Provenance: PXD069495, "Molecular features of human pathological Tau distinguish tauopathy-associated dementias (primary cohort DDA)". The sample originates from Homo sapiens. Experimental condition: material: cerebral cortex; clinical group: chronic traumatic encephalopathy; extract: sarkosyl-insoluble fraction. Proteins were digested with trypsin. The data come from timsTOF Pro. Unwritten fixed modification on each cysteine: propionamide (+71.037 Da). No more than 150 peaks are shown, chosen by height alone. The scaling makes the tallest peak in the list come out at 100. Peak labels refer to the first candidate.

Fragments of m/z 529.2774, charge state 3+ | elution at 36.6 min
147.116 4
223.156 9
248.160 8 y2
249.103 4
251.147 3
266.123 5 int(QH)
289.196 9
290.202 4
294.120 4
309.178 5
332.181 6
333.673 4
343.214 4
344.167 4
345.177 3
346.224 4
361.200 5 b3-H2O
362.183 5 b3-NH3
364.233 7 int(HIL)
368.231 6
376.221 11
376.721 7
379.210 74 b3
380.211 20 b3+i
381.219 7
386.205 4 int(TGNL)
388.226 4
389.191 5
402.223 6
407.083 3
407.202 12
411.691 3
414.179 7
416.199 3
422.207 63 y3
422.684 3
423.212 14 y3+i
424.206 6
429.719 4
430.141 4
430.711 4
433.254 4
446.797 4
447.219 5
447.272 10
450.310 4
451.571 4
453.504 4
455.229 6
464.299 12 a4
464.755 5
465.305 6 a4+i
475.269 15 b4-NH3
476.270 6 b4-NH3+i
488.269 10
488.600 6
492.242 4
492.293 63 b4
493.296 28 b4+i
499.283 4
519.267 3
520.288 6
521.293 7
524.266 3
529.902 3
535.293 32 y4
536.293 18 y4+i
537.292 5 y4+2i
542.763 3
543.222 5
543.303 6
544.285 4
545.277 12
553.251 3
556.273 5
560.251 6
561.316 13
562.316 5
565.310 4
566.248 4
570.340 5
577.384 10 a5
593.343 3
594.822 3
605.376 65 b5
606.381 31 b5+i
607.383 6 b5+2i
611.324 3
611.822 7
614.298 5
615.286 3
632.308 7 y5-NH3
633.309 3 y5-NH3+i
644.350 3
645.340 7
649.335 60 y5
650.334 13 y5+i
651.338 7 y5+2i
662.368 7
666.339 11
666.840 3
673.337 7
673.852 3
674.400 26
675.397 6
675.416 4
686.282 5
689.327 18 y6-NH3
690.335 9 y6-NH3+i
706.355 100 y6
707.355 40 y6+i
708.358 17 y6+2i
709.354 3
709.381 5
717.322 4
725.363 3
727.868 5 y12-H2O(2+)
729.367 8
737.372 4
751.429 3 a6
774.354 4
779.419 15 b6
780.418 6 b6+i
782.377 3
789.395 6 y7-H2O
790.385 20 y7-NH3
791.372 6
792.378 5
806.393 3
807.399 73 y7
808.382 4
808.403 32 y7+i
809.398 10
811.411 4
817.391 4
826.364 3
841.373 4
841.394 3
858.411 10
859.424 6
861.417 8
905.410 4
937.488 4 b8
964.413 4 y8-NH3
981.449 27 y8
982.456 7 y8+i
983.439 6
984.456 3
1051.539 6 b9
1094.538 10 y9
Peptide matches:
  IQHILCTGNLCTK 0.99
Mods: only the fixed ones; Molecular formula: C67H116N20O20S2; Theoretical neutral mass: 1584.8116 Da; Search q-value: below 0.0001; Protein: Vacuolar protein sorting-associated protein 29 (VPS29, Q9UBQ0); Protein positions: 31-43; Organism: Homo sapiens; Precursor neutral mass: 1584.810 Da